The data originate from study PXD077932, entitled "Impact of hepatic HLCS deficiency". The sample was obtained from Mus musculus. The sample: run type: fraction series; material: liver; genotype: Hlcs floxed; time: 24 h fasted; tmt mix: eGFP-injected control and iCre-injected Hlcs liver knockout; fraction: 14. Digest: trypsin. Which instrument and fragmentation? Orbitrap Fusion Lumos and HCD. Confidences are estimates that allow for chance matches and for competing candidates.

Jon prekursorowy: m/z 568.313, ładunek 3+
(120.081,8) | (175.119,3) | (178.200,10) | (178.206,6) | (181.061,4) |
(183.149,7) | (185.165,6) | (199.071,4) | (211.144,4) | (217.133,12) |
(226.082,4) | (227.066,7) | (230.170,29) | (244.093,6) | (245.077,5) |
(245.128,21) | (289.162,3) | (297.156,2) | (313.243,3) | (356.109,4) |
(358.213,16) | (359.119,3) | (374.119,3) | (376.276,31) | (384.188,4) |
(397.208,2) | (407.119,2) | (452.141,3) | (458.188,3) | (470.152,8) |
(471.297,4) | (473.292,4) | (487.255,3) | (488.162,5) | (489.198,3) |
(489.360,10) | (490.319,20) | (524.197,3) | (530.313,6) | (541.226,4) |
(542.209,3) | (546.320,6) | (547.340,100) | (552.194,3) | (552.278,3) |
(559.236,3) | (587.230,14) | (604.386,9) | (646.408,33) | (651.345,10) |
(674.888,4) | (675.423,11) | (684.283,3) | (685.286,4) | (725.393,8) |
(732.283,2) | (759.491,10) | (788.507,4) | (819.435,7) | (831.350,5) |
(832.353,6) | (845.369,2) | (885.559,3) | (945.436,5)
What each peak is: 547.340 y3, 646.408 y4, 376.276 y1, 230.170 cleaved tag, 245.128 internal-PF, 490.319 y2, 358.213 internal-PFL, 587.230 b5, 217.133 internal-PF-CO, 759.491 y5, 470.152 b4-H2O, 120.081 imm F, 227.066 b2-H2O, 530.313 y3-NH3, 244.093 internal-EN, 831.350 b7, 245.077 b2, 488.162 b4, 471.297 internal-PFLL, 473.292 y2-NH3, 356.109 b3-H2O, 226.082 internal-EN-H2O, 559.236 a5, 359.119 internal-DEN, 684.283 b6, 374.119 b3, 458.188 internal-DENV
Peptide: EDENVPFLLVGNK(+229.16)
Estimated probability: 99%
Modified residues: a TMT 6/10/11-plex tag on K13 | Chemical formula: C74[13C]4H124N17[15N]O24 | Monoisotopic mass: 1701.9140 Da | Share of listed intensity explained: 67% | Cleavages seen: 11 of 12 | Organism: Mus musculus | Observed mass: 1701.917 Da